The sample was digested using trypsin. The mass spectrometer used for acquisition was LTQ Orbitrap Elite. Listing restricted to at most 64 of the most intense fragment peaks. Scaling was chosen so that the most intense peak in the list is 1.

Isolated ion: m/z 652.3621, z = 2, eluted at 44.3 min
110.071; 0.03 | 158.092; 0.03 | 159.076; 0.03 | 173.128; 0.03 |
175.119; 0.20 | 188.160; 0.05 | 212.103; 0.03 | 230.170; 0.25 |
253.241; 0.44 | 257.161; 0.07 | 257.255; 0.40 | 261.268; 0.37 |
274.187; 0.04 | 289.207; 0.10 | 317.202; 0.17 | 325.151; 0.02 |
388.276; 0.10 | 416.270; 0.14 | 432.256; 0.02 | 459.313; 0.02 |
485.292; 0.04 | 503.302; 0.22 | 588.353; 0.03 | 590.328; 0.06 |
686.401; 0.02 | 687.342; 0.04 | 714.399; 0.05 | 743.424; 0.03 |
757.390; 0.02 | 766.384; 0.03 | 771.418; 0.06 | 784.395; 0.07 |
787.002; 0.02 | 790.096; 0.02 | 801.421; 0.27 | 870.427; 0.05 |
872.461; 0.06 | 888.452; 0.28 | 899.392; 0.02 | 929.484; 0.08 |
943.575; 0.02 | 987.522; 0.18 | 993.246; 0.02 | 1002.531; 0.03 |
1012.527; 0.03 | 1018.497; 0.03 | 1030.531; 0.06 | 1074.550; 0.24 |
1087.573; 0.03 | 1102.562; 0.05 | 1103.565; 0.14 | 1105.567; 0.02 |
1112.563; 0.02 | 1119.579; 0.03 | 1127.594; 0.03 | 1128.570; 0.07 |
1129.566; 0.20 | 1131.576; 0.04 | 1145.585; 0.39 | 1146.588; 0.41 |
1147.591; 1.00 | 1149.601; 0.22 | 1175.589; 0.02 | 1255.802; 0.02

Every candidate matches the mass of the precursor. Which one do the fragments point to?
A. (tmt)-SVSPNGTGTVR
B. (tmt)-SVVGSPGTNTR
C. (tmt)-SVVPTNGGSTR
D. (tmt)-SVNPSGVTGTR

The answer is A, (tmt)-SVSPNGTGTVR. b and y ion matches: 15 for A, 5 for B, 5 for C and 8 for D.

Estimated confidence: secure
Assigned peaks:
m/z 888.45: y9+
m/z 801.42: y8+
m/z 230.17: tag ion
m/z 503.30: b3+
m/z 175.12: y1+
m/z 987.52: y10+
m/z 317.20: b1+
m/z 416.27: b2+
m/z 289.21: a1+
m/z 388.28: a2+
m/z 929.48: b8+
m/z 784.40: y8-NH3+
m/z 257.16: y2-NH3+
m/z 872.46: b7+
m/z 590.33: y6+
m/z 771.42: b6+
m/z 1030.53: b9+
m/z 714.40: b5+
m/z 687.34: y7-NH3+
m/z 274.19: y2+
m/z 485.29: b3-H2O+
m/z 1012.53: b9-H2O+
m/z 158.09: y1-NH3+
m/z 743.42: a6+
m/z 686.40: a5+
m/z 432.26: y4+